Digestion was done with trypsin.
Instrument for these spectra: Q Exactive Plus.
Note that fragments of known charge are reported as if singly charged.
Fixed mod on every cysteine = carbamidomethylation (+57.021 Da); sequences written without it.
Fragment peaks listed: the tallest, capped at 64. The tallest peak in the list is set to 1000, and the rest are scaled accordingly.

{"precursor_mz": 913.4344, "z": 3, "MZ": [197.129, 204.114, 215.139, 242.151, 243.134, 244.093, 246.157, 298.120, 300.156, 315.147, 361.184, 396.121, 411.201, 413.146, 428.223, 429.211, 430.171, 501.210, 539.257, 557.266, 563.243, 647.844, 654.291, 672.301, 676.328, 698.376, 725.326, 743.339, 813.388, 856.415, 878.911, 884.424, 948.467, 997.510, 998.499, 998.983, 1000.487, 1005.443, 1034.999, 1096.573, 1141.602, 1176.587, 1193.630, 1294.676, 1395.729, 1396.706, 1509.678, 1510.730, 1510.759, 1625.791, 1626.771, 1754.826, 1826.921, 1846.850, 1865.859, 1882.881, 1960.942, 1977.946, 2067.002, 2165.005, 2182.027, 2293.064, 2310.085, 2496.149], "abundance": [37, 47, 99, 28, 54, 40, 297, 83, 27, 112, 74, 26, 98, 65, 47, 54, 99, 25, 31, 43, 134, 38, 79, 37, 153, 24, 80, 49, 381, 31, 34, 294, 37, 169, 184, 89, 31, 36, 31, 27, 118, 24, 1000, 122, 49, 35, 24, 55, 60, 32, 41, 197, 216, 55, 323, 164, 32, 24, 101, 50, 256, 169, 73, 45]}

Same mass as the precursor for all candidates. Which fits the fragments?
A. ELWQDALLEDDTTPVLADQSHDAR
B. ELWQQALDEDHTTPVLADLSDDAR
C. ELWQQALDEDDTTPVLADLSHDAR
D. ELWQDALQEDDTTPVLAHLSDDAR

Answer: D, ELWQDALQEDDTTPVLAHLSDDAR. Ion types: b and y; matched: 14 for A, 14 for B, 20 for C and 28 for D.

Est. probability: 99%
Interpreted peaks: y2 at 246.157, y3 at 361.184, y5 at 563.243, y6 at 676.328, y7 at 813.388, y8 at 884.424, y9 at 997.510, y10 at 1096.573, y11 at 1193.630, y12 at 1294.676, y12++ at 647.844, y13 at 1395.729, y13++ at 698.376, y14 at 1510.759, y15 at 1625.791, y16 at 1754.826, y17 at 1882.881, y18++ at 998.499, y19 at 2067.002, y20 at 2182.027, y21 at 2310.085, y22 at 2496.149, b2 at 243.134, b3 at 429.211, b4 at 557.266, b5 at 672.301, b6 at 743.339, b7 at 856.415, y17-NH3 at 1865.859, y18-H2O at 1977.946, y20-NH3 at 2165.005, y21-NH3 at 2293.064, b3-H2O at 411.201, b4-H2O at 539.257, b5-H2O at 654.291, b6-H2O at 725.326, a2 at 215.139, internal-PV at 197.129, internal-LQ at 242.151, internal-QD at 244.093, internal-DAL at 300.156, internal-WQ at 315.147, internal-WQD at 430.171, internal-WQDA at 501.210